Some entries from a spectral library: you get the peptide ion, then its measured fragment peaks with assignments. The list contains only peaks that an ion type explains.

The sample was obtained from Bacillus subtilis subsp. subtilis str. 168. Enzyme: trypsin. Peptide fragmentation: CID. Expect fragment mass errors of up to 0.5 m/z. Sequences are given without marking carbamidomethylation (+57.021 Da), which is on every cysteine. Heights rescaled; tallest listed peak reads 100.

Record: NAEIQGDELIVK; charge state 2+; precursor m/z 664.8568
(246.1 6) = y2+
(315.1 27) = b3+
(359.2 8) = y3+ or y6++
(428.2 32) = b4+
(472.3 7) = y4+
(539.3 7) = b5-NH3+
(556.3 20) = b5+
(572.4 10) = y10++
(601.4 7) = y5+
(655.6 76) = parent-H2O++
(716.5 6) = y6+
(728.5 6) = b7+
(773.5 84) = y7+
(883.6 6) = y8-H2O+
(884.5 16) = y8-NH3+
(901.5 100) = y8+
(970.6 9) = b9+
(1014.6 72) = y9+
(1066.5 6) = b10-NH3+
(1083.6 17) = b10+
(1143.5 35) = y10+
(1182.7 19) = b11+
Estimated probability: 0.99

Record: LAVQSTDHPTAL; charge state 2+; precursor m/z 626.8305
(284.1 10) = b3+
(401.3 13) = y4+
(412.3 16) = b4+
(499.3 5) = b5+
(534.6 87) = y10++
(538.4 11) = y5+
(561.3 49) = b11++ or y11-H2O++
(617.7 89) = parent-H2O++
(653.4 18) = y6+
(687.4 6) = a7+
(754.5 27) = y7+
(841.5 100) = y8+
(852.5 25) = b8+
(951.6 8) = y9-H2O+
(969.6 61) = y9+
(1050.6 12) = b10+
(1068.6 30) = y10+
(1139.8 11) = y11+
Estimated probability: 0.99

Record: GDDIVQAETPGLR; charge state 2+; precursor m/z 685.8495
(288.1 9) = b3+
(373.3 16) = a4+
(401.1 17) = b4+
(442.3 100) = y4+
(472.3 16) = a5+
(482.3 4) = b5-H2O+
(500.2 31) = b5+
(543.3 68) = y5+
(610.4 7) = b6-H2O+
(628.4 25) = b6+
(654.3 5) = y6-H2O+
(657.4 5) = y12++
(672.4 50) = y6+
(676.8 67) = parent-H2O++
(699.4 17) = b7+
(725.5 4) = y7-H2O+
(743.4 73) = y7+
(810.3 11) = b8-H2O+
(828.4 43) = b8+
(853.5 5) = y8-H2O+
(854.5 6) = y8-NH3+
(871.5 98) = y8+
(911.5 19) = b9-H2O+
(929.4 77) = b9+
(970.6 48) = y9+
(1196.6 8) = b12+
Estimated probability: 0.99